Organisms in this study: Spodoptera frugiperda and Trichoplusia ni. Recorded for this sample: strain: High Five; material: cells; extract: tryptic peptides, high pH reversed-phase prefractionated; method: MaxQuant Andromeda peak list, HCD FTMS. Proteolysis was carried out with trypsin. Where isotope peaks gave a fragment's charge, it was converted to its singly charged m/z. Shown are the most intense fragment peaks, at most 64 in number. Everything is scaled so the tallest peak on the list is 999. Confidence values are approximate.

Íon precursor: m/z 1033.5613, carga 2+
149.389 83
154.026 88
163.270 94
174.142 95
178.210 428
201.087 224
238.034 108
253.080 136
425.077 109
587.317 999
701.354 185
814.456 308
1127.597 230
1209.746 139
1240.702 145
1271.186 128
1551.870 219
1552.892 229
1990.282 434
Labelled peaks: 587.317 -> y5 | 701.354 -> y6 +N | 814.456 -> y7 +L | 1127.597 -> y10 +AEL | 1240.702 -> y11 +I | 1551.870 -> y14 +PLT | 201.087 -> b2 +EA
Peptide call: EAISNPLTIAELLNPSQQK
Match confidence: 90%
Other contenders: -
PTMs: none | Formula: C90H152N24O31 | Calculated mass: 2065.1055 Da | Precursor mass error: +1.2 ppm | Matched intensity: 53% | Backbone bonds with an ion: 7 of 18 | Protein match: WD repeat-containing protein CG11141 (LOC113505396, A0A7E5WSS4) | Location: 272-290 | Organism: Trichoplusia ni | Precursor neutral mass: 2065.108 Da | Order not fixed by the main ion series: E1-A2, I3-N5, P6-T8, A10-L12, P15-K19